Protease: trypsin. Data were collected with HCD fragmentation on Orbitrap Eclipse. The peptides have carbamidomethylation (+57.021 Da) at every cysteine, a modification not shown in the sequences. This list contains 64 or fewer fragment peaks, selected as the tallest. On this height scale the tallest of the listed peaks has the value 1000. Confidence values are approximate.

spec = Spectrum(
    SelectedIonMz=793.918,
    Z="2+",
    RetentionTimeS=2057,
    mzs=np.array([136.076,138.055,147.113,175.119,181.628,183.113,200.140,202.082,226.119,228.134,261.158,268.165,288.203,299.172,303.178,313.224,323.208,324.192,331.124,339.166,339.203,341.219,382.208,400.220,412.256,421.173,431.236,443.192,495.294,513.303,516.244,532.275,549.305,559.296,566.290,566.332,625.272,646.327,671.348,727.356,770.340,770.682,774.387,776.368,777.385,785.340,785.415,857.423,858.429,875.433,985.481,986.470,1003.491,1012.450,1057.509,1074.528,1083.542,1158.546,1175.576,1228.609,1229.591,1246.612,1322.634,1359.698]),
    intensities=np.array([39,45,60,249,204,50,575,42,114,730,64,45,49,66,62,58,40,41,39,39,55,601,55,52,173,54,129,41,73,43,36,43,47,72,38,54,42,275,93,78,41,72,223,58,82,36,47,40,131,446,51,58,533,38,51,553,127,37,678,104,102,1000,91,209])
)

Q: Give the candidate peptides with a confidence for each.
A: NLIATAQTQSQQQR, probability 99%

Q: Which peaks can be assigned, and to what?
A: y1 at 175.12, a2 at 200.14, b2 at 228.13, y2 at 303.18, a3 at 313.22, b3-H2O at 323.21, b3-NH3 at 324.19, b3 at 341.22, b4 at 412.26, y3 at 431.24, b5-H2O at 495.29, b5 at 513.30, y4 at 559.30, b6-H2O at 566.33, y5 at 646.33, y12-H2O²⁺ at 671.35, y6 at 774.39, y7-H2O at 857.42, y7 at 875.43, y8-H2O at 985.48, y8-NH3 at 986.47, y8 at 1003.49, y9-NH3 at 1057.51, y9 at 1074.53, y10-NH3 at 1158.55, y10 at 1175.58, y11-H2O at 1228.61, y11-NH3 at 1229.59, y11 at 1246.61, y12 at 1359.70

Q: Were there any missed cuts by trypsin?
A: No site was missed.

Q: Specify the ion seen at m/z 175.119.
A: The peak at m/z 175.119 is y1: the last residue (R), charge 1+.

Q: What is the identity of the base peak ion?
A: For m/z 1246.612, the assignment is y11: the last 11 residues (ATAQTQSQQQR), charge 1+.